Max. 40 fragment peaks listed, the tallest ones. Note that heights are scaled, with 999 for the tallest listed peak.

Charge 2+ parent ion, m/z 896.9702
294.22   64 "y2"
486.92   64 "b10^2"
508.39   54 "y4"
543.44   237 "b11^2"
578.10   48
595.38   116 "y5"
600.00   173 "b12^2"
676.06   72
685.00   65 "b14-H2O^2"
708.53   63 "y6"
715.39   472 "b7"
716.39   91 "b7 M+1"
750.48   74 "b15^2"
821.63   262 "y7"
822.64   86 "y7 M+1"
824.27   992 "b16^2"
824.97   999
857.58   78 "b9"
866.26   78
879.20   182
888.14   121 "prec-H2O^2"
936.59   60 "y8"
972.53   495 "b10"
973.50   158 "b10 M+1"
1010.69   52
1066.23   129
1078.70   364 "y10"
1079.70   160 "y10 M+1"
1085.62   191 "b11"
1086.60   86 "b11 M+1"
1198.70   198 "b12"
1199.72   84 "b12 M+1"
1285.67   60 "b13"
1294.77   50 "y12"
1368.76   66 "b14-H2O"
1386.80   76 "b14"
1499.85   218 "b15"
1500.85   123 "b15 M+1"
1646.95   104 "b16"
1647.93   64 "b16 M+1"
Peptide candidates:
* GGLRDTDAADLLSTLFK - 99%
Mods: none | Elemental formula: C78H129N21O27 | Monoisotopic mass: 1791.9367 Da | Error: -6.0 ppm | Explained intensity: 78% | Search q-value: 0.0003 | Species: Chlamydomonas reinhardtii | Precursor neutral mass: 1791.926 Da | Order not fixed by the main ion series: G1-D5, T6-D7

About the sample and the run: The sample was obtained from Chlamydomonas reinhardtii. Recorded for this sample: run type: fraction series; strain: UTEX 2337 (cell wall-less); material: whole cells; extract: nuclear extract (CelLytic PN kit); method: size exclusion fractionation (BioSep-SEC-s4000), Orbitrap Fusion; fraction: 34. The protein sample was treated with trypsin for digestion. Fragments were measured at unit resolution, so match them within 0.5 m/z.